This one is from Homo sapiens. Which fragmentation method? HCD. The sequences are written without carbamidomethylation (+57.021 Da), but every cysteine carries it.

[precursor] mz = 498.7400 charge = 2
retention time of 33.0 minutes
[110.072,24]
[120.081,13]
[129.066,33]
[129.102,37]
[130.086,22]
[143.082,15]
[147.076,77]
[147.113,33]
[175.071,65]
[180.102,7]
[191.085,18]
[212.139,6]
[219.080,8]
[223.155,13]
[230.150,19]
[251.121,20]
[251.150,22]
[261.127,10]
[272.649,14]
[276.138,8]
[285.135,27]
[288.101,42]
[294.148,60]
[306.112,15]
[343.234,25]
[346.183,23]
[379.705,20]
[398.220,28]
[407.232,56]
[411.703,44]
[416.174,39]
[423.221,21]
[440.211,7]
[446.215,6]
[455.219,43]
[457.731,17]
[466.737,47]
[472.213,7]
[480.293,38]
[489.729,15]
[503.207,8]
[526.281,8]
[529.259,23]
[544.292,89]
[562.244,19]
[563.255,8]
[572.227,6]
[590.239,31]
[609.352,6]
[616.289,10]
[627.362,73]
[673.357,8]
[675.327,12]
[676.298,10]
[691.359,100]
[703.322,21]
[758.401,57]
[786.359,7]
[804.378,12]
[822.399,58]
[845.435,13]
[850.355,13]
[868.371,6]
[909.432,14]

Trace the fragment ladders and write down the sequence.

With a charge of 2+, the precursor at m/z 498.7400 amounts to 995.465 Da as a neutral molecule.

y-ion series, C-terminus onward, starting at 19.018 (water plus a proton):
y1 147.113: +128.095 = K
y2 294.148: +147.035 = M(+15.99)
y3 407.232: +113.084 = L/I
y4 544.292: +137.060 = H
y5 691.359: +147.067 = F
y6 822.399: +131.040 = M
y7 909.432: +87.033 = S
From the last y ion to the whole peptide (MH+): 87.04 = S

b ions, from the N-terminus, starting at a proton (1.007):
b2 175.071: +174.064 = possibly S + S
b3 306.112: +131.041 = M
b5 590.239: +284.127 = possibly F + H
b6 703.322: +113.083 = L/I
b7 850.355: +147.033 = M(+15.99)
Gap from the last b ion to MH+ - H2O: 128.11 = K

So the match is SSMFHIM[+15.9949]K, and its mass works out to 995.457 Da. The mass differences alone cannot distinguish L from I.

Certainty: 0.90
Matched peaks:
110.07 Imm-H
120.08 Imm-F
129.10 y1-H2O
130.09 y1-NH3
147.08 a2
147.11 y1
175.07 b2
191.09 internal-SM-CO
219.08 internal-SM
223.16 internal-HI-CO
230.15 y2-CH4SO
251.15 internal-HI
261.13 internal-IM[+15.9949]
272.65 y4^2
276.14 y2-H2O
285.14 internal-FH
288.10 b3-H2O
294.15 y2
306.11 b3
343.23 y3-CH4SO
346.18 y5^2
379.71 y6-CH4SO^2
398.22 internal-FHI
407.23 y3
411.70 y6^2
416.17 internal-MFH
423.22 y7-CH4SO^2
446.22 y7-H2O^2
455.22 y7^2
466.74 precursor-CH4SO^2
480.29 y4-CH4SO
489.73 precursor-H2O^2
503.21 internal-SMFH
526.28 y4-H2O
529.26 internal-MFHI
544.29 y4
562.24 a5
572.23 b5-H2O
590.24 b5
627.36 y5-CH4SO
675.33 a6
691.36 y5
703.32 b6
758.40 y6-CH4SO
786.36 b7-CH4SO
822.40 y6
845.44 y7-CH4SO
850.36 b7
909.43 y7